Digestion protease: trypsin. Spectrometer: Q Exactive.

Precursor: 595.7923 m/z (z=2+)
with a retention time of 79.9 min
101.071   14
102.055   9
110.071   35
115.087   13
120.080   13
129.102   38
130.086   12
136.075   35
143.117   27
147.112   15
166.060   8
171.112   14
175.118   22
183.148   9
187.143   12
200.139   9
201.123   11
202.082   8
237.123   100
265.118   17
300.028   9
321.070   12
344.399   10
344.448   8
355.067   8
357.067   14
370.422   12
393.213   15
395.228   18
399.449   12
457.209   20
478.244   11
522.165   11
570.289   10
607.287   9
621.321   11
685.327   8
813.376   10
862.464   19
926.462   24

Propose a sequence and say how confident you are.
TYIQDIYM(+15.99)K
Confidence in the match: 0.99

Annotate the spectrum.
y1 147.112
y3 457.209
y4 570.289
y5 685.327
y6 813.376
y7 926.462
b2 265.118
y1-H2O 129.102
y1-NH3 130.086
y3-CH4SO 393.213
y5-CH4SO 621.321
y7-CH4SO 862.464
a2 237.123
Q immonium 101.071
Y immonium 136.075